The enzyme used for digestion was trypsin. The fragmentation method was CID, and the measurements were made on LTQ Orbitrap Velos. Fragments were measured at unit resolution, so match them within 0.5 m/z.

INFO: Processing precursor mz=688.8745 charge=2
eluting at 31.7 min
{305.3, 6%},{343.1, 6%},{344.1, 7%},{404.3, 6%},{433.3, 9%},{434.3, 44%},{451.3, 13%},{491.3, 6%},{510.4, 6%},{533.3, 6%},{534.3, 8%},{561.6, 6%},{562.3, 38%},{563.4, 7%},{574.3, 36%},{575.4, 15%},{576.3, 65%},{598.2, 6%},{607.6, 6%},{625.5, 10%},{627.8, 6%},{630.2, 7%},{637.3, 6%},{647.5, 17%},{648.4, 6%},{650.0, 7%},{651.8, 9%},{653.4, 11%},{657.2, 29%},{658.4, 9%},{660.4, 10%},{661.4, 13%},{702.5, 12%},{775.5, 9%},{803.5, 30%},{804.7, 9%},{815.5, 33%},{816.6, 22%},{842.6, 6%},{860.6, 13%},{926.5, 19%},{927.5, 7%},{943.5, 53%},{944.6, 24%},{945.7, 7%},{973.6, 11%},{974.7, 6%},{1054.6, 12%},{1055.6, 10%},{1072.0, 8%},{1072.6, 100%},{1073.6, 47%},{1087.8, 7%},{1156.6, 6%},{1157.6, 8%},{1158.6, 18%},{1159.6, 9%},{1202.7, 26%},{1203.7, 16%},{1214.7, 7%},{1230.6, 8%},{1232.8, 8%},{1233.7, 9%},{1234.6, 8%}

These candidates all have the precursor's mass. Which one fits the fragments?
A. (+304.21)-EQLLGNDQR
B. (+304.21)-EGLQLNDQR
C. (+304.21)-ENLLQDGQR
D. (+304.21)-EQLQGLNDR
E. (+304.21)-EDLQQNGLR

Answer: D

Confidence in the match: firm
Fragment ions: y3 (404.3), y5 (574.3), y6 (702.5), y7 (815.5), y8 (943.5), b1 (434.3), b2 (562.3), b4 (803.5), b5 (860.6), b6 (973.6), b7 (1087.8), b8 (1202.7), y8-NH3 (926.5), b5-H2O (842.6), a2 (534.3), a3 (647.5), a4 (775.5), b2 13C (563.4), y5 13C (575.4), b4 13C (804.7), y7 13C (816.6), y8-NH3 13C (927.5), y8 13C (944.6), b6 13C (974.7), b8 13C (1203.7)